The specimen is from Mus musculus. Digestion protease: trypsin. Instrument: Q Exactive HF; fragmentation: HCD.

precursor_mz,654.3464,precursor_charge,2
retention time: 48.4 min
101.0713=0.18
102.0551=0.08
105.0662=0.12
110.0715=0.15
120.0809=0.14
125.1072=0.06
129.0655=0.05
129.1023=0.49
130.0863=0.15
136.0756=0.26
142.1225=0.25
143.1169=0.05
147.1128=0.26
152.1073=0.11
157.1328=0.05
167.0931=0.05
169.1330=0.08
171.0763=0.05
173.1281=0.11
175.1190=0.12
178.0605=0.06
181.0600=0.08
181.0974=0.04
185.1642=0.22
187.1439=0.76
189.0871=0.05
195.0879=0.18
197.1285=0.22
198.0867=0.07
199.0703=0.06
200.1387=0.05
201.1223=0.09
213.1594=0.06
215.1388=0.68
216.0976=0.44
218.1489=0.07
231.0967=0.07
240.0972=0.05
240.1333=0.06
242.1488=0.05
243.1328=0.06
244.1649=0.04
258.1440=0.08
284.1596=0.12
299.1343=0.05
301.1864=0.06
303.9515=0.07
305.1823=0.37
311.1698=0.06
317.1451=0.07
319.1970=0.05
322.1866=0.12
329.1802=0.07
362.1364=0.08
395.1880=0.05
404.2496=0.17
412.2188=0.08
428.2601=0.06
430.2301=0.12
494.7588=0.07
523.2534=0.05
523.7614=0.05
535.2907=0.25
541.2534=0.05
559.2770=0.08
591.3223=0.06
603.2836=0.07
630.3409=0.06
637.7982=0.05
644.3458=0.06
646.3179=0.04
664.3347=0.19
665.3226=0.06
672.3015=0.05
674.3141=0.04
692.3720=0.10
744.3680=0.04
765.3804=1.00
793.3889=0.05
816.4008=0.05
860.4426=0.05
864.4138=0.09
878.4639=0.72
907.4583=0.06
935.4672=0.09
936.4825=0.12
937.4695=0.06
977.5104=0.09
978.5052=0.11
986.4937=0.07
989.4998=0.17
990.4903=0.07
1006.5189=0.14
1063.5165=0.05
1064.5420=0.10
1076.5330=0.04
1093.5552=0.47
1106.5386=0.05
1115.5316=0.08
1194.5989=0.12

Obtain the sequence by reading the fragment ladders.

Precursor record: m/z 654.3464 | charge 2+ | neutral mass 1306.678 Da.

Here is the y series, read from the C-terminus and starting from water plus a proton (19.018):
y1 147.1128: +128.0950 = K
y2 218.1489: +71.0361 = A
y3 305.1823: +87.0334 = S
y4 404.2496: +99.0673 = V
y5 535.2907: +131.0411 = M
y6 664.3347: +129.0440 = E
y7 765.3804: +101.0457 = T
y8 878.4639: +113.0835 = L/I
y9 1006.5189: +128.0550 = Q
y10 1093.5552: +87.0363 = S
y11 1194.5989: +101.0437 = T
The last y ion falls 113.09 short of MH+, which corresponds to L/I

b series, read from the N-terminus, starting from a proton (1.007):
b2 215.1388: +214.1315 = a gap that fits L/I + T (order open)
b4 430.2301: +215.0913 = a gap that fits N + T, or Q + S (order open)

Result: LTSQITEMVSAK, 1306.680 Da (calculated). The ladders do not distinguish L from I.

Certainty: very high
Matched peaks:
mz,ion
101.07,imm Q
102.06,imm E
129.10,y1-18
130.09,y1-17
147.11,y1
171.08,int(TS-18)
187.14,a2
189.09,int(TS)
197.13,b2-18
198.09,int(SQ-18)
200.14,y2-18
201.12,y2-17
215.14,b2
216.10,int(SQ)
218.15,y2
231.10,int(TE)
240.13,int(VSA-18)
242.15,int(QI)
258.14,int(VSA)
284.16,b3-18
299.13,int(TSQ-18)
305.18,y3
311.17,int(SQI-18)
317.15,int(TSQ)
329.18,int(SQI)
362.14,int(TEM)
404.25,y4
412.22,b4-18
430.23,b4
494.76,y9-18(2+)
535.29,y5
646.32,y6-18
664.33,y6
765.38,y7
878.46,y8
986.49,b9-17
989.50,y9-17
1006.52,y9
1076.53,y10-17
1093.56,y10
1194.60,y11